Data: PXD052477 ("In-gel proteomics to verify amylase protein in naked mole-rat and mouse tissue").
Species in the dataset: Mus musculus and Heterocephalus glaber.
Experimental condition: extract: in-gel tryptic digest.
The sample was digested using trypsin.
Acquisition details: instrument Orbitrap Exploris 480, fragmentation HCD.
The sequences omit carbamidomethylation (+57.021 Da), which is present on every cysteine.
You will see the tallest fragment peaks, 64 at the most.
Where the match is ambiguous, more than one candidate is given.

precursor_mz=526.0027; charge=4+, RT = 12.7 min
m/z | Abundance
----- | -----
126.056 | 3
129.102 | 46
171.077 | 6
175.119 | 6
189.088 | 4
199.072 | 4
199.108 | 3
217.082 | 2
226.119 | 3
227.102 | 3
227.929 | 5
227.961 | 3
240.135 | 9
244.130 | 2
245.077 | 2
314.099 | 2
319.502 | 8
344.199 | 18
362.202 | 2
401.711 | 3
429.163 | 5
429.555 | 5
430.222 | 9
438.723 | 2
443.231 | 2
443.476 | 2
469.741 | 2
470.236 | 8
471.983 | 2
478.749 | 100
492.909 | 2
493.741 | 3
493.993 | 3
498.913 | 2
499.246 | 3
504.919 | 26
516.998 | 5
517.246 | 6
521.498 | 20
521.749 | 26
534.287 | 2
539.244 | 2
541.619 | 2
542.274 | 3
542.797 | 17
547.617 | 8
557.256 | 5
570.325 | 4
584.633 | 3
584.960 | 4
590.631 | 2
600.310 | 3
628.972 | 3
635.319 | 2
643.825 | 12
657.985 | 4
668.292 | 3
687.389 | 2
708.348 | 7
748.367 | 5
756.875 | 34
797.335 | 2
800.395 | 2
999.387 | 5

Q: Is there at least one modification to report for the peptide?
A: No modification to report.

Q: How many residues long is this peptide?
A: Residues: 18.

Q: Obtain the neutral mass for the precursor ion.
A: Neutral mass: 2099.982 Da; formula: (m/z − 1.00728) × 4.

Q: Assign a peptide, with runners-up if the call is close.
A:
* ESDEKPESDKPGDNIRER, 99%

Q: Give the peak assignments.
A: 175.119: y1, 687.389: y5, 344.199: y5++, 401.711: y6++, 430.222: y7++, 478.749: y8++, 319.502: y8+++, 542.797: y9++, 362.202: y9+++, 600.310: y10++, 643.825: y11++, 429.555: y11+++, 708.348: y12++, 756.875: y13++, 504.919: y13+++, 547.617: y14+++, 590.631: y15+++, 628.972: y16+++, 471.983: y16++++, 657.985: y17+++, 493.741: y17++++, 217.082: b2, 443.231: y3-NH3, 469.741: y8-H2O++, 470.236: y8-NH3++, 534.287: y9-NH3++, 635.319: y11-NH3++, 748.367: y13-NH3++, 199.072: b2-H2O, 314.099: b3-H2O, 668.292: b6-H2O, 797.335: b7-H2O, 999.387: b9-H2O, 189.088: a2, 521.498: precursor-H2O++++, 521.749: precursor-NH3++++, 199.108: int PE-CO, 227.102: int PE, 244.130: int DK, 245.077: int DE, 429.163: int PESD, 557.256: int PESDK, 493.993: y17++++ isotope